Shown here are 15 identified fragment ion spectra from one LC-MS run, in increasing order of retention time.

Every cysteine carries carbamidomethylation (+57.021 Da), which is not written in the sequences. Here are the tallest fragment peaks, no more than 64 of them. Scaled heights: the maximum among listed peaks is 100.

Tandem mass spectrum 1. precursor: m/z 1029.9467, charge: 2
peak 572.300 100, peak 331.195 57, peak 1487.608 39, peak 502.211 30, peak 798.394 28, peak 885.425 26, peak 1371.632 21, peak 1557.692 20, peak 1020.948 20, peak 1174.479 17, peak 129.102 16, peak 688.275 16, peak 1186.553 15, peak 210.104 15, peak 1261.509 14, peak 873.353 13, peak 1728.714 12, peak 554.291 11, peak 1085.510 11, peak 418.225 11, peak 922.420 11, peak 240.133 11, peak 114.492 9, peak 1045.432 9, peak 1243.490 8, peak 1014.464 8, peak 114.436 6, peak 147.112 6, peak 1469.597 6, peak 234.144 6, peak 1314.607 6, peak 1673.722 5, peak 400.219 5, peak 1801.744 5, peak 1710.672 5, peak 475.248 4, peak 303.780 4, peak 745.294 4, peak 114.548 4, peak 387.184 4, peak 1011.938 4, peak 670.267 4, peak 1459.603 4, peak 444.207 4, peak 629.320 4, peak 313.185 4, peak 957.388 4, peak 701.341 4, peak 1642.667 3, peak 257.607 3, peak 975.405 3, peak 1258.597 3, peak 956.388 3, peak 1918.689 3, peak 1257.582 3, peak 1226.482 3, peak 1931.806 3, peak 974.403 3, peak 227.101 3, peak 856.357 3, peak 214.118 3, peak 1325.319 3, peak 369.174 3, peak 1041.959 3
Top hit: KEEDGEGGATAESPEPGSPSK
Assignment confidence: probable
Order not fixed by the main ion series: K1-E3, G5-E6
What each peak is: 129.10 = y1-18, 147.11 = y1, 227.10 = int. PE, 234.14 = y2, 240.13 = b2-18, 313.19 = y3-18, 331.20 = y3, 369.17 = b3-18, 387.18 = b3, 400.22 = y4-18, 418.23 = y4, 475.25 = y5, 502.21 = b4, 554.29 = y6-18, 572.30 = y6, 670.27 = b6-18, 688.28 = b6, 701.34 = y7, 745.29 = b7, 798.39 = y8, 873.35 = b9, 885.43 = y9, 956.39 = b10-18, 957.39 = b10-18+i, 974.40 = b10, 975.41 = b10+i, 1014.46 = y10, 1020.95 = parent-18^2, 1045.43 = b11, 1085.51 = y11, 1174.48 = b12, 1186.55 = y12, 1243.49 = b13-18, 1257.58 = y13, 1261.51 = b13, 1314.61 = y14, 1371.63 = y15, 1459.60 = a15, 1469.60 = b15-18, 1487.61 = b15, 1557.69 = y17, 1728.71 = b18

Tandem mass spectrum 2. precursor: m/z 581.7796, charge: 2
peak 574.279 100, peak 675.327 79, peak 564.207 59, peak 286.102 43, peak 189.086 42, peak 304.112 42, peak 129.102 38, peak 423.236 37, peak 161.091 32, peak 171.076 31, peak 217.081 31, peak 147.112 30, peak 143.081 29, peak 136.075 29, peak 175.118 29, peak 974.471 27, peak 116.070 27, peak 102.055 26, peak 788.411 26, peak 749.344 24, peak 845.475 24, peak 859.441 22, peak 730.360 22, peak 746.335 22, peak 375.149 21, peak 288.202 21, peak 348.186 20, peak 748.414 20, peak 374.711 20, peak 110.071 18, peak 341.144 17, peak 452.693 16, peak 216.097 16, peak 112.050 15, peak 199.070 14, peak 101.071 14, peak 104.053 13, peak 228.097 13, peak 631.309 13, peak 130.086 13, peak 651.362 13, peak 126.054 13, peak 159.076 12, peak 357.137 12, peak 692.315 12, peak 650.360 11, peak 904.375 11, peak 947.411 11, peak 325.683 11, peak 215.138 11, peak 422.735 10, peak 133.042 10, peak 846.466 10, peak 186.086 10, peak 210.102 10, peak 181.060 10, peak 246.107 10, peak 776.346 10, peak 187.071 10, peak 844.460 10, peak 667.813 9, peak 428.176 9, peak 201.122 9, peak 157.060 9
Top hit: STDALTPENSK
Assignment confidence: secure
Order not fixed by the main ion series: S1-T2, P7-E8, N9-S10
What each peak is: 102.06 = immonium E, 129.10 = y1-18, 130.09 = y1-17, 147.11 = y1, 161.09 = a2, 171.08 = b2-18, 189.09 = b2, 286.10 = b3-18, 304.11 = b3, 341.14 = int. PEN, 348.19 = y3, 357.14 = b4-18, 375.15 = b4, 428.18 = int. PENS, 574.28 = y5, 675.33 = y6, 788.41 = y7, 859.44 = y8, 974.47 = y9

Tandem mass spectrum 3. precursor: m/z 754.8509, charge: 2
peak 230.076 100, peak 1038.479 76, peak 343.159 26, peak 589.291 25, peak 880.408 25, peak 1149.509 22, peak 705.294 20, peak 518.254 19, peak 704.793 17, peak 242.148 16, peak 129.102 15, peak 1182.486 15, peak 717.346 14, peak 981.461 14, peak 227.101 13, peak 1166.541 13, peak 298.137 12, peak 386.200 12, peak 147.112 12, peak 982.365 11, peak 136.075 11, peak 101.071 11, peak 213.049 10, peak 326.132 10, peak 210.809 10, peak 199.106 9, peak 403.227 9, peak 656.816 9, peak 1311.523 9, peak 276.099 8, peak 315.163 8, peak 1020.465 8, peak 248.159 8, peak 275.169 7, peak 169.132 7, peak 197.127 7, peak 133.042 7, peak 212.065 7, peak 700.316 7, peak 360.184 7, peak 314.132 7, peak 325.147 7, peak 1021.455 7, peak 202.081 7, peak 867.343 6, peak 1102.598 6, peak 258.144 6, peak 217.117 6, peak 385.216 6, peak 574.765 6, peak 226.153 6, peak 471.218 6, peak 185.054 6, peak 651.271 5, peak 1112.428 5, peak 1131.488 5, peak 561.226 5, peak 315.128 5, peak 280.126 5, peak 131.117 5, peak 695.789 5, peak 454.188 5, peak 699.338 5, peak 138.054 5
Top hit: DNLQGTYQADQQK
Assignment confidence: secure
Order not fixed by the main ion series: D1-N2
What each peak is: 101.07 = immonium Q, 129.10 = y1-18, 136.08 = immonium Y, 147.11 = y1, 202.08 = a2, 212.07 = b2-18, 213.05 = b2-17, 230.08 = b2, 242.15 = int. LQ, 258.14 = y2-17, 275.17 = y2, 315.13 = int. QAD, 315.16 = a3, 325.15 = b3-18, 326.13 = b3-17, 343.16 = b3, 385.22 = y3-18, 386.20 = y3-17, 403.23 = y3, 454.19 = b4-17, 471.22 = b4, 518.25 = y4, 574.77 = y10-18^2, 589.29 = y5, 699.34 = y6-18, 700.32 = y6-17, 717.35 = y6, 880.41 = y7, 981.46 = y8, 1020.47 = y9-18, 1021.46 = y9-17, 1038.48 = y9, 1149.51 = y10-17, 1166.54 = y10

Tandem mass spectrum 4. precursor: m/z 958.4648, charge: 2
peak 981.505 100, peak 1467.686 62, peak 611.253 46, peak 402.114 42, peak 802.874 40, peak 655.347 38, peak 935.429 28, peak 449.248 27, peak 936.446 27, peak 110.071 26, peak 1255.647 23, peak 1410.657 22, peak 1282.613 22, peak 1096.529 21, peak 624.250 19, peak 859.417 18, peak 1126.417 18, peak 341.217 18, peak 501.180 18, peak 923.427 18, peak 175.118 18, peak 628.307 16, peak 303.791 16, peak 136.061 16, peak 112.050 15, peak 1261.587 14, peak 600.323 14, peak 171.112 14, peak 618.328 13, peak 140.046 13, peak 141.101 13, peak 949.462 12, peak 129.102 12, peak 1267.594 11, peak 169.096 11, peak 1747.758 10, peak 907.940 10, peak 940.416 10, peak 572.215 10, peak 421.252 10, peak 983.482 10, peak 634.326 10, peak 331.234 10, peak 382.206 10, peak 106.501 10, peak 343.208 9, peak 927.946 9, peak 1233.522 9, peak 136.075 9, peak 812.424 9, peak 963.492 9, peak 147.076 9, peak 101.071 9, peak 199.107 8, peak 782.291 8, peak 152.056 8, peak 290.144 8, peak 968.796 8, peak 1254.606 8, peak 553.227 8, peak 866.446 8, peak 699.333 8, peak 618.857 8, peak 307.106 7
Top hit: TPLHGGAWDPTQPNTPAR
Assignment confidence: probable
Order not fixed by the main ion series: G6-A7, P10-Q12, P13-T15, P16-A17
What each peak is: 101.07 = immonium Q, 110.07 = immonium H, 141.10 = int. PA-28, 169.10 = int. PA, 171.11 = a2, 175.12 = y1, 199.11 = b2, 343.21 = y3, 421.25 = a4, 449.25 = b4, 634.33 = b7, 655.35 = y6, 802.87 = y15^2, 859.42 = y16^2, 866.45 = y8-18, 907.94 = y17^2, 935.43 = b9, 949.46 = parent-18^2, 963.49 = y9-18, 981.51 = y9, 1096.53 = y10, 1261.59 = b12, 1282.61 = y11, 1410.66 = y13, 1467.69 = y14

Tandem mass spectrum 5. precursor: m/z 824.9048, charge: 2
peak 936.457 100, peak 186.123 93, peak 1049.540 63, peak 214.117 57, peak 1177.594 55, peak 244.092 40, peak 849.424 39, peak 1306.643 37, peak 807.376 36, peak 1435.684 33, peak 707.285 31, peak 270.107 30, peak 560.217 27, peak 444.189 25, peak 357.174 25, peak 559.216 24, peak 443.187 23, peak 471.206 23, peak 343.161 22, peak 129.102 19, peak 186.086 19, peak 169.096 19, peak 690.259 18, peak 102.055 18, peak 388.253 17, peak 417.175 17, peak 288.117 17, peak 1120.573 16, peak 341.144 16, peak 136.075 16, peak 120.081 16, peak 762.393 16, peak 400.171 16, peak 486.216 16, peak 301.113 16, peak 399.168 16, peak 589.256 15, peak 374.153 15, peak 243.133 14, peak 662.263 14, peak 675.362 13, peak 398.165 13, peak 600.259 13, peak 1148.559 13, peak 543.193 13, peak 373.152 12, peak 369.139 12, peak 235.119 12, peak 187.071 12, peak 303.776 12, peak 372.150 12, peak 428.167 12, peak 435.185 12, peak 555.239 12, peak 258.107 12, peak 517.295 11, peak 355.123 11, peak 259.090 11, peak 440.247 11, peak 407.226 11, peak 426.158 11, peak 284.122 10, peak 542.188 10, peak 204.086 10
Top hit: NVEEGALSSSSAEGLAK
Assignment confidence: secure
Order not fixed by the main ion series: N1-V2, S11-A12, G14-K17
What each peak is: 102.06 = immonium E, 129.10 = y1-18, 186.12 = a2, 187.07 = int. EG, 214.12 = b2, 258.11 = int. EGA, 259.09 = int. EE, 270.11 = int. SAE-18, 288.12 = int. SAE, 343.16 = b3, 388.25 = y4, 517.30 = y5, 600.26 = b6, 675.36 = y7, 762.39 = y8, 849.42 = y9, 936.46 = y10, 1049.54 = y11, 1120.57 = y12, 1177.59 = y13, 1306.64 = y14, 1435.68 = y15

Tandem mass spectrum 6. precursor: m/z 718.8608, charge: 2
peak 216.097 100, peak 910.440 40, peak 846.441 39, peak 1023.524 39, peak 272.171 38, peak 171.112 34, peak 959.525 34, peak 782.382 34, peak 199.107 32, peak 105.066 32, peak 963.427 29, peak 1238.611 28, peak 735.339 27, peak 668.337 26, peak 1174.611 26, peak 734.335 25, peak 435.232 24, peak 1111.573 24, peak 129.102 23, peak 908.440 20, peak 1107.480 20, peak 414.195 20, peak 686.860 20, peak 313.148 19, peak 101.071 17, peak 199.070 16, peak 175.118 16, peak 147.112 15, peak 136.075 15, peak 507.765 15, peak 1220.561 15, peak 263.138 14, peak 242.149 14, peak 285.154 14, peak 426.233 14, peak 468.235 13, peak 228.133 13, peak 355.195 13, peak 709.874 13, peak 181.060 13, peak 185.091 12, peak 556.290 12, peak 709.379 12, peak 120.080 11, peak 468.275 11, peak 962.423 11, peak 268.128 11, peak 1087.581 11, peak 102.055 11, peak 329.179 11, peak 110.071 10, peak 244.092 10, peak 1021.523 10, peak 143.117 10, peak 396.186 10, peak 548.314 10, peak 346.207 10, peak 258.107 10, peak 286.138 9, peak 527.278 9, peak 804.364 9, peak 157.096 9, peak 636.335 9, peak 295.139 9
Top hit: TPSQLQSM(+15.99)IYPR
Assignment confidence: secure
Order not fixed by the main ion series: S7-M8
What each peak is: 101.07 = immonium Q, 136.08 = immonium Y, 171.11 = a2, 175.12 = y1, 199.11 = b2, 268.13 = b3-18, 272.17 = y2, 286.14 = b3, 295.14 = int. PSQ-18, 313.15 = int. PSQ, 329.18 = int. SQL, 396.19 = b4-18, 414.20 = b4, 426.23 = int. PSQL, 435.23 = y3, 527.28 = b5, 548.31 = y4, 636.34 = y11-64^2, 668.34 = y11^2, 686.86 = parent-64^2, 782.38 = y6, 846.44 = y7-64, 910.44 = y7, 959.53 = y8-64, 1023.52 = y8, 1087.58 = y9-64, 1174.61 = y10-64, 1238.61 = y10

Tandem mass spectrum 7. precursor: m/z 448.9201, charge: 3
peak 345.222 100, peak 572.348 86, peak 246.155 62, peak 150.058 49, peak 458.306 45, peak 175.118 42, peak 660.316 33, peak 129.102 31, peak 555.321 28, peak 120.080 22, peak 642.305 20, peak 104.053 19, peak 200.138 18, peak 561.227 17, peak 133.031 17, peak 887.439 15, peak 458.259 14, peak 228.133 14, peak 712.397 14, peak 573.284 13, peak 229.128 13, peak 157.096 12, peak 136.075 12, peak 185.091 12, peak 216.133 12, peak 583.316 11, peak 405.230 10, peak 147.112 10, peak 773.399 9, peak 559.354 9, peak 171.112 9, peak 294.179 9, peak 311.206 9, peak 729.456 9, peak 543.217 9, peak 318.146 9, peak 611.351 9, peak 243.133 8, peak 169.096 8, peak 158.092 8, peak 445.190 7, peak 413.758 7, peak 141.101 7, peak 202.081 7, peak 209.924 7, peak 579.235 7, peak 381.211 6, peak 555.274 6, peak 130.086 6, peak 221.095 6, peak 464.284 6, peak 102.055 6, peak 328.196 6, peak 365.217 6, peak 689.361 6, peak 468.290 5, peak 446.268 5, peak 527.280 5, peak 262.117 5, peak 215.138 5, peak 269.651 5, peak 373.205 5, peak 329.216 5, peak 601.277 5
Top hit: SKLEDSLNIVAR
Assignment confidence: secure
Order not fixed by the main ion series: S1-K2
What each peak is: 102.06 = immonium E, 158.09 = y1-17, 171.11 = int. VA, 175.12 = y1, 200.14 = int. LN-28, 215.14 = int. LE-28, 216.13 = b2, 228.13 = int. LN, 229.13 = y2-17, 243.13 = int. LE, 246.16 = y2, 311.21 = b3-18, 328.20 = y3-17, 329.22 = b3, 345.22 = y3, 445.19 = int. LEDS, 458.26 = b4, 458.31 = y4, 555.27 = b5-18, 555.32 = y5-17, 572.35 = y5, 573.28 = b5, 642.31 = b6-18, 660.32 = b6, 773.40 = b7, 887.44 = b8

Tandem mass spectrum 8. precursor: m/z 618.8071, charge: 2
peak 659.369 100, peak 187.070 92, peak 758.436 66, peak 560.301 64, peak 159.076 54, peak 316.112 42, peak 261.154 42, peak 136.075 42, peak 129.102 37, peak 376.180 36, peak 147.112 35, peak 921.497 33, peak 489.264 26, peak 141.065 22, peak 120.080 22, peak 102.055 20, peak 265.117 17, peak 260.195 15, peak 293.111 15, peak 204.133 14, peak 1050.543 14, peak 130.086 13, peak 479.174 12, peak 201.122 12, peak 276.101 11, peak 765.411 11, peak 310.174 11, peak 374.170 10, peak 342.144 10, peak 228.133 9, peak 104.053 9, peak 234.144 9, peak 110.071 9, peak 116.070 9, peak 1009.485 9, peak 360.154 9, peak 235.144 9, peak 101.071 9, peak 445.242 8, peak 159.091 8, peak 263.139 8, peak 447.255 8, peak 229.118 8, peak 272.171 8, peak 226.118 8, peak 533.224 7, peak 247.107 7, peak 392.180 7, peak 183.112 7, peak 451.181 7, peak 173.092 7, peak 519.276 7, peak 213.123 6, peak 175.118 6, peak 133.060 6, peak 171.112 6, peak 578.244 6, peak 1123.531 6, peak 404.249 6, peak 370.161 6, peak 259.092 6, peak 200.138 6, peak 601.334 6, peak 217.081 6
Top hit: GEEYVVALDGGK
Assignment confidence: secure
Order not fixed by the main ion series: G1-E2
What each peak is: 102.06 = immonium E, 129.10 = y1-18, 130.09 = y1-17, 136.08 = immonium Y, 147.11 = y1, 159.08 = a2, 171.11 = int. VA, 187.07 = b2, 201.12 = int. LD-28, 204.13 = y2, 229.12 = int. LD, 235.14 = int. YV-28, 259.09 = int. EE, 261.15 = y3, 263.14 = int. YV, 265.12 = int. EY-28, 293.11 = int. EY, 316.11 = b3, 374.17 = int. EYV-18, 376.18 = y4, 392.18 = int. EYV, 451.18 = a4, 479.17 = b4, 489.26 = y5, 560.30 = y6, 578.24 = b5, 659.37 = y7, 758.44 = y8, 921.50 = y9, 1050.54 = y10

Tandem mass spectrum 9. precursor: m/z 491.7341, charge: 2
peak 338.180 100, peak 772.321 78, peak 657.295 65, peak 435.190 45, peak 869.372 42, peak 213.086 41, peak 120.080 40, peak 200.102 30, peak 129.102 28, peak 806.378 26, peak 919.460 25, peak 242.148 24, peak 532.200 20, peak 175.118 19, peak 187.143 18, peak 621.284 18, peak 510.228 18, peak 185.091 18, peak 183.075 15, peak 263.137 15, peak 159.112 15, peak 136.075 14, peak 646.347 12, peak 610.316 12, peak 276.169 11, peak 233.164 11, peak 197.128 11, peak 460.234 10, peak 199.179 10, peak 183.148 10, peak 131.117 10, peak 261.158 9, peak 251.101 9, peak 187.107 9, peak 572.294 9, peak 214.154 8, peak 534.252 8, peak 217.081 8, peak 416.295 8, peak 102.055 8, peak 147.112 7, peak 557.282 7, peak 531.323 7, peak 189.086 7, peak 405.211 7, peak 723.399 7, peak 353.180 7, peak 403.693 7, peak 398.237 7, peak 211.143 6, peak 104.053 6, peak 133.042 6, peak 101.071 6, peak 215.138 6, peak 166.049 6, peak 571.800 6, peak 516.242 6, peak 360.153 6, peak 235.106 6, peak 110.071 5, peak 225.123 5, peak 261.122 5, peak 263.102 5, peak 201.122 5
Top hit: IPDFGDYR
Assignment confidence: secure
Order not fixed by the main ion series: G5-D6
What each peak is: 120.08 = immonium F, 136.08 = immonium Y, 175.12 = y1, 183.15 = a2, 185.09 = int. PD-28, 211.14 = b2, 213.09 = int. PD, 235.11 = int. DF-28, 263.10 = int. DF, 338.18 = y2, 360.15 = int. PDF, 435.19 = y7^2, 510.23 = y4, 532.20 = int. PDFGD, 657.30 = y5, 772.32 = y6, 869.37 = y7

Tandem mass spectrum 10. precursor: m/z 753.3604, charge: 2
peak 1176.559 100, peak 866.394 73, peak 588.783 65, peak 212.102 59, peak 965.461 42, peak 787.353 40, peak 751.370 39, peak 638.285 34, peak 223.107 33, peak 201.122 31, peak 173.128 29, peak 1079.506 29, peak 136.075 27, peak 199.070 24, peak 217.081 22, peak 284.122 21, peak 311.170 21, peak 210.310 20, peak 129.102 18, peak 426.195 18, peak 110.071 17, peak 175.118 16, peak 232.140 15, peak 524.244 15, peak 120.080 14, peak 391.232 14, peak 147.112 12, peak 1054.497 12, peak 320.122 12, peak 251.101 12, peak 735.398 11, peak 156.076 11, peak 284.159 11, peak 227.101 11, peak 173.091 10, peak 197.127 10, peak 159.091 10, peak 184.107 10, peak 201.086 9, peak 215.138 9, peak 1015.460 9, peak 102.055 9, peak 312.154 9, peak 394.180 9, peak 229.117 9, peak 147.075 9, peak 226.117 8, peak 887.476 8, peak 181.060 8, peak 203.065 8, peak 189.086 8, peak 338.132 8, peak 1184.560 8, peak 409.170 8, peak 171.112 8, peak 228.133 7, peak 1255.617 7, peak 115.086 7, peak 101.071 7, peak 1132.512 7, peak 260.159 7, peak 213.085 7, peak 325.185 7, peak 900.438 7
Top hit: ESLPNVDINYEGR
Assignment confidence: secure
Order not fixed by the main ion series: E1-S2, Y10-E11
What each peak is: 102.06 = a1, 136.08 = immonium Y, 173.13 = int. SL-28, 175.12 = y1, 184.11 = int. PN-28, 189.09 = a2, 199.07 = b2-18, 201.12 = int. SL, 212.10 = int. PN, 217.08 = b2, 228.13 = int. IN, 229.12 = int. DI, 232.14 = y2, 311.17 = int. PNV, 312.15 = b3-18, 325.19 = int. LPN, 426.20 = int. PNVD, 524.24 = y4, 588.78 = y10^2, 638.29 = y5, 751.37 = y6, 866.39 = y7, 965.46 = y8, 1079.51 = y9, 1176.56 = y10

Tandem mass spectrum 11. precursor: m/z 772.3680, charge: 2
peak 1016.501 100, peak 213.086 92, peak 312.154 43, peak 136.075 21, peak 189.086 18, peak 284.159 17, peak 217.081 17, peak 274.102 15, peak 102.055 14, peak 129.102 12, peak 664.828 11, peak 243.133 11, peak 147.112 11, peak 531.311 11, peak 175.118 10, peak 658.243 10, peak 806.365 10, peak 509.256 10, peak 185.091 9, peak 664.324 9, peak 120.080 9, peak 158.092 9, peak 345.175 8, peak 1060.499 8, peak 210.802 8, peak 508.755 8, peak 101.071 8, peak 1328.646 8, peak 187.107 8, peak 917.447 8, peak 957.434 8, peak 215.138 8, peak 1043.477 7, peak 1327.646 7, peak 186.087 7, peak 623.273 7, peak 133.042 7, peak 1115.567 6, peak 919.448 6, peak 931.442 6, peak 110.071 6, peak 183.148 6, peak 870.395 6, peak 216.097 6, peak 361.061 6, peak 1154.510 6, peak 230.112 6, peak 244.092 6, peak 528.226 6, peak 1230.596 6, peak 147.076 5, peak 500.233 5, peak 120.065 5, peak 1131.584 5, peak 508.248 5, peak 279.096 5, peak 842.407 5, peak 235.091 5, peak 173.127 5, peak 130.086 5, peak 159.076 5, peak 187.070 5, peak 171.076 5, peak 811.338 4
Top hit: SEPDVPLCDGDLVK
Assignment confidence: secure
Order not fixed by the main ion series: S1-E2, C8-D9, G10-V13
What each peak is: 102.06 = immonium E, 129.10 = y1-18, 130.09 = y1-17, 133.04 = immonium C(cam), 147.11 = y1, 189.09 = a2, 217.08 = b2, 312.15 = int. PDV, 500.23 = a5, 508.76 = y9^2, 509.26 = y9^2+i, 528.23 = b5, 531.31 = y5, 658.24 = int. PLCDGD, 664.32 = y12^2, 664.83 = y12^2+i, 806.37 = y7, 919.45 = y8, 1016.50 = y9, 1115.57 = y10, 1230.60 = y11, 1327.65 = y12, 1328.65 = y12+i

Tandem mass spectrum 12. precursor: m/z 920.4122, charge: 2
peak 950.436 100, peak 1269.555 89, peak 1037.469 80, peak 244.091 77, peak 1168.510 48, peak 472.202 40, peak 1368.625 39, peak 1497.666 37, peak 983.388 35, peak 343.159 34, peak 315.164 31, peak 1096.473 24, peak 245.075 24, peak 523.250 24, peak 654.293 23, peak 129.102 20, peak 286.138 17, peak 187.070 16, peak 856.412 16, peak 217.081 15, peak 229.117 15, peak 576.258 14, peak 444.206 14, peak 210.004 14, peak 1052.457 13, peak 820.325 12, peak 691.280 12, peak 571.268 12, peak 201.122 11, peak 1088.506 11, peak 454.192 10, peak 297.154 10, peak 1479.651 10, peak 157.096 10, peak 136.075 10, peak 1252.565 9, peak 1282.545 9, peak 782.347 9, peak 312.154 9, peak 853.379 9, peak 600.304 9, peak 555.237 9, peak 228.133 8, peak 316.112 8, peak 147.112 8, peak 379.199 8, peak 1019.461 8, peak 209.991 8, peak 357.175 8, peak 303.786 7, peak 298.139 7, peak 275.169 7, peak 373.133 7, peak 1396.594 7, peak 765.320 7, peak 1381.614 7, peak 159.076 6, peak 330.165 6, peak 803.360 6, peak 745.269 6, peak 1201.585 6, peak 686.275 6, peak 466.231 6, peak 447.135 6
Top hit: DAGVEVTMSPAQMGSTMK
Assignment confidence: secure
Order not fixed by the main ion series: D1-A2, T16-M17
What each peak is: 129.10 = y1-18, 147.11 = y1, 157.10 = int. GV, 159.08 = a2, 187.07 = b2, 201.12 = int. VT, 228.13 = int. AGV, 229.12 = int. VE, 244.09 = b3, 286.14 = int. GVE, 297.15 = int. PAQ, 312.15 = int. EVT-18, 315.16 = a4, 330.17 = int. EVT, 343.16 = b4, 357.18 = int. AGVE, 379.20 = y3, 444.21 = a5, 454.19 = b5-18, 466.23 = y4, 472.20 = b5, 523.25 = y5, 571.27 = b6, 654.29 = y6, 765.32 = y7-17, 782.35 = y7, 803.36 = b8, 853.38 = y8, 950.44 = y9, 1019.46 = y10-18, 1037.47 = y10, 1168.51 = y11, 1269.56 = y12, 1368.63 = y13, 1479.65 = y14-18, 1497.67 = y14

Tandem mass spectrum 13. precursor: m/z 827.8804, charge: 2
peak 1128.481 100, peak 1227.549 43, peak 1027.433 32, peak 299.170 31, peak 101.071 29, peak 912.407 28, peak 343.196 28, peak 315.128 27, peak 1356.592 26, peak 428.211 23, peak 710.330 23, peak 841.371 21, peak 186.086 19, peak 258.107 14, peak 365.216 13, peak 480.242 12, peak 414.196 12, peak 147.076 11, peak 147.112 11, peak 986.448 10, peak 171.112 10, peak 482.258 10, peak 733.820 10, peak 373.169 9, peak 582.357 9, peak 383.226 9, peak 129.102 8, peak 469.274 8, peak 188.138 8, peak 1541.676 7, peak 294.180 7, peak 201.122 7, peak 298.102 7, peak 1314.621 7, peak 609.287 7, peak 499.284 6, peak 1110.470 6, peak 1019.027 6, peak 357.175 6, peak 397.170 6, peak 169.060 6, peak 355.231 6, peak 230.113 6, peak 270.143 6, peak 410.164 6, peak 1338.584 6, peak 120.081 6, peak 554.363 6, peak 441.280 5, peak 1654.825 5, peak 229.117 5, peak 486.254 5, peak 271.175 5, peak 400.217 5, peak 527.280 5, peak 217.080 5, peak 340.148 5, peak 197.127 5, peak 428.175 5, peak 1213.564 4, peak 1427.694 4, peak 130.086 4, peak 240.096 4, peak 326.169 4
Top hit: IGQEVTDAMTEDAFK
Assignment confidence: secure
Order not fixed by the main ion series: none
What each peak is: 101.07 = immonium Q, 120.08 = immonium F, 129.10 = y1-18, 130.09 = y1-17, 147.11 = y1, 171.11 = b2, 186.09 = int. GQ, 201.12 = int. VT, 217.08 = int. TD, 229.12 = int. EV, 230.11 = int. QE-28, 240.10 = int. QE-18, 258.11 = int. QE, 271.18 = a3, 294.18 = y2, 299.17 = b3, 315.13 = int. GQE, 357.18 = int. QEV, 365.22 = y3, 400.22 = a4, 414.20 = int. GQEV, 428.21 = b4, 480.24 = y4, 499.28 = a5, 527.28 = b5, 609.29 = y5, 710.33 = y6, 733.82 = y13-18^2, 841.37 = y7, 912.41 = y8, 1027.43 = y9, 1110.47 = y10-18, 1128.48 = y10, 1227.55 = y11, 1338.58 = y12-18, 1356.59 = y12, 1541.68 = y14

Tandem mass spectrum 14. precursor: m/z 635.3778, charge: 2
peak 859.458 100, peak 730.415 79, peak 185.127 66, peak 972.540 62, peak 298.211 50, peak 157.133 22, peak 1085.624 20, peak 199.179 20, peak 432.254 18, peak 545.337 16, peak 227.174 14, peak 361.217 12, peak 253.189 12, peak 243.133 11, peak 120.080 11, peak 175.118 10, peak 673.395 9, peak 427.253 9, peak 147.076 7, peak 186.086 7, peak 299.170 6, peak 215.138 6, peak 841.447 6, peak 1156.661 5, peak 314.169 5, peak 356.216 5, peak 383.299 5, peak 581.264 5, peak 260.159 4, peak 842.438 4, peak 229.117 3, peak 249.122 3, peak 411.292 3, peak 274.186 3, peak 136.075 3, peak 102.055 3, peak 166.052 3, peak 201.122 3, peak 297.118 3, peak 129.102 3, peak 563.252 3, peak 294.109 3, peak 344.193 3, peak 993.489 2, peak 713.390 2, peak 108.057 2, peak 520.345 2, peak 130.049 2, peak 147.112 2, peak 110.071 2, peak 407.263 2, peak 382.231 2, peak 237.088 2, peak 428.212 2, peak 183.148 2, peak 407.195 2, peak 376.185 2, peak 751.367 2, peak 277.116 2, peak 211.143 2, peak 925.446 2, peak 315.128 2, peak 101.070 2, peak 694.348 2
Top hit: LALLEGQLASVR
Assignment confidence: secure
Order not fixed by the main ion series: none
What each peak is: 101.07 = immonium Q, 102.06 = immonium E, 157.13 = a2, 175.12 = y1, 185.13 = b2, 186.09 = int. GQ, 199.18 = int. LL-28, 215.14 = int. LE-28, 227.17 = int. LL, 243.13 = int. LE, 274.19 = y2, 297.12 = int. EGQ-18, 298.21 = b3, 299.17 = int. GQL, 315.13 = int. EGQ, 344.19 = y3-17, 356.22 = int. LLE, 361.22 = y3, 383.30 = a4, 411.29 = b4, 427.25 = int. ALLE, 428.21 = int. LEGQ, 432.25 = y4, 545.34 = y5, 673.40 = y6, 713.39 = y7-17, 730.42 = y7, 841.45 = y8-18, 842.44 = y8-17, 859.46 = y8, 972.54 = y9, 1085.62 = y10, 1156.66 = y11

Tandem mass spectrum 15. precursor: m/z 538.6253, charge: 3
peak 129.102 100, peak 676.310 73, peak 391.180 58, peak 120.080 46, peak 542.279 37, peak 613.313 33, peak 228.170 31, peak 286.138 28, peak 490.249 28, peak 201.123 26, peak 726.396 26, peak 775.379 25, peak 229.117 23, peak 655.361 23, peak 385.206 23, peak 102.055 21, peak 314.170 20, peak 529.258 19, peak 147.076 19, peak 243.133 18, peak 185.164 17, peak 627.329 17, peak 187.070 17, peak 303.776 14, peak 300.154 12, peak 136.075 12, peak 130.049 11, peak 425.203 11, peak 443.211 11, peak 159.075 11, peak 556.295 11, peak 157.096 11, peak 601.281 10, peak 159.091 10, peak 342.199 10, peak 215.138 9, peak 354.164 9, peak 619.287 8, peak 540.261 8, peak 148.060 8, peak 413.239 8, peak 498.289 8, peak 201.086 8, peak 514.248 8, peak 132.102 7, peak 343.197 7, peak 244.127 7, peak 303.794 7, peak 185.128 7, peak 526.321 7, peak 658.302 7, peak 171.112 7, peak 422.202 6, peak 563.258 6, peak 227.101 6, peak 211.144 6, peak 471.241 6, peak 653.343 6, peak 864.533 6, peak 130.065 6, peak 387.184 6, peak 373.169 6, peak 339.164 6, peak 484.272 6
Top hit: VEIEAIAIVGEVKDE
Assignment confidence: secure
Order not fixed by the main ion series: V1-E2, K13-D14
What each peak is: 102.06 = immonium E, 130.05 = y1-18, 148.06 = y1, 201.12 = a2, 229.12 = b2, 286.14 = int. VGE, 314.17 = int. IEA, 342.20 = b3, 343.20 = int. VKD, 373.17 = y3-18, 385.21 = int. EAIA, 391.18 = y3, 443.21 = int. EIEA, 471.24 = b4, 490.25 = y4, 542.28 = b5, 601.28 = y5-18, 619.29 = y5, 655.36 = b6, 658.30 = y6-18, 676.31 = y6, 726.40 = b7, 775.38 = y7

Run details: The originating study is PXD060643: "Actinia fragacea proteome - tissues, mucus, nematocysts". Sample: Actinia fragacea. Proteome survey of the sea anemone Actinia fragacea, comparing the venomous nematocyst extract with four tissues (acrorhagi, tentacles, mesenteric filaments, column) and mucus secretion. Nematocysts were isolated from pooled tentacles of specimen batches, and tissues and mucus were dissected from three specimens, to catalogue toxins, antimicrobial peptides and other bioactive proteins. Sample details: extract: SDT buffer protein extract, trypsin digest. enzyme=trypsin. Tandem mass spectra were obtained on Q Exactive HF by means of HCD fragmentation.